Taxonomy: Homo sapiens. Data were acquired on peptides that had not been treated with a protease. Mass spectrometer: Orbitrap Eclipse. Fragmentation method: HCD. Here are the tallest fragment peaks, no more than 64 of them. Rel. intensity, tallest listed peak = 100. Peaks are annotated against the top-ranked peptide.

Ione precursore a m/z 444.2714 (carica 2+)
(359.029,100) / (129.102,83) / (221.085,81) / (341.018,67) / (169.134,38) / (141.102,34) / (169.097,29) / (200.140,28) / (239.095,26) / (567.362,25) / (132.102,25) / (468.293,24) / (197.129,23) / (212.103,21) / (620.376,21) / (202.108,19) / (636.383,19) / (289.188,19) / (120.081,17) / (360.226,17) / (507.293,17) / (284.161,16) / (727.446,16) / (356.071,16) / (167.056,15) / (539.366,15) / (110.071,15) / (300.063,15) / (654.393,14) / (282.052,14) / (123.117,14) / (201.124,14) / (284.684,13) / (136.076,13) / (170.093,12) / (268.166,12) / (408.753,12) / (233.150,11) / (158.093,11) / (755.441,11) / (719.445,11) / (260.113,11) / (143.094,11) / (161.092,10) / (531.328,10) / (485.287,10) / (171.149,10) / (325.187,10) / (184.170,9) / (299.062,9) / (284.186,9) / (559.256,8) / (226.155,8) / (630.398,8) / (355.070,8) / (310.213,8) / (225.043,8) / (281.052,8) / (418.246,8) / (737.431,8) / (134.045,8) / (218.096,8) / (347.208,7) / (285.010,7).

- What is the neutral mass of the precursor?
  Neutral mass = 2 × (m/z − 1.00728) = 886.528 Da.

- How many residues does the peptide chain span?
  9 residues.

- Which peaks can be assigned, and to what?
  imm. F	120.081
a2	141.102
y2	161.092
b2	169.097
b3	268.166
y3	289.188
y4	360.226
y8^2+	408.753
y5	507.293
y6	620.376
y7	719.445
b7	727.446

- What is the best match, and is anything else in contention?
  * APVLFAKAA [99%]

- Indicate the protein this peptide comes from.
  Nuclear transcription factor Y subunit gamma (NFYC, Q13952), residues 65 to 73.

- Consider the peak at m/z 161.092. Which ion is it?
  The ion at m/z 161.092 is y2, corresponding to the last 2 residues (AA), charge 1+.